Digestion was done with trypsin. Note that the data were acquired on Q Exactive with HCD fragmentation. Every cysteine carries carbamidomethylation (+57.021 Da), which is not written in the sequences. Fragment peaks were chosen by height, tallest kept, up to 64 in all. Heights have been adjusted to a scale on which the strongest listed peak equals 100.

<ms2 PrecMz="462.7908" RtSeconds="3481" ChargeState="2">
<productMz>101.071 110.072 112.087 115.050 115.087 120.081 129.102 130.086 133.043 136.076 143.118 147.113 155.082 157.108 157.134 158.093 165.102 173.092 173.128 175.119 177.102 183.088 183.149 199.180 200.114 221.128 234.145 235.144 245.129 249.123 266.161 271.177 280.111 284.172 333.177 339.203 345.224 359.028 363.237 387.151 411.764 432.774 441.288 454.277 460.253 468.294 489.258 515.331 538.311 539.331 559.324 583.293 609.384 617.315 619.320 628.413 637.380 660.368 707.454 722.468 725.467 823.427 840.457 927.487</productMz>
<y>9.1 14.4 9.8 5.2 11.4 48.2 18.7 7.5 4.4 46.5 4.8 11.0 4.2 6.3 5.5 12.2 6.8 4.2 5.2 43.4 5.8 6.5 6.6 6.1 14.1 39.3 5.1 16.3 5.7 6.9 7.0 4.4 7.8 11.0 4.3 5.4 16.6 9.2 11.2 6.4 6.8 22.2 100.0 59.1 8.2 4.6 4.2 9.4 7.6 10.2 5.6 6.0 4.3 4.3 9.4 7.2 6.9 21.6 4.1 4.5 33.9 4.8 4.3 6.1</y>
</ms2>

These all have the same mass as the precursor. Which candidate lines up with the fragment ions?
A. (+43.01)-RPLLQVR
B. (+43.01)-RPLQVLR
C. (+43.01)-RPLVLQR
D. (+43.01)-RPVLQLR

B
Count the b and y ions that match: 6 for A, 8 for B, 6 for C and 6 for D.

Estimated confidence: probable
Marked peaks:
175.119,y1
515.331,y4
628.413,y5
725.467,y6
363.237,y6²⁺
200.114,b1
538.311,b4
637.380,b5
157.108,y1-H2O
158.093,y1-NH3
271.177,y2-NH3
609.384,a5
454.277,parent-NH3²⁺
339.203,int. PLQ
101.071,Q immonium
112.087,R-NH3 immonium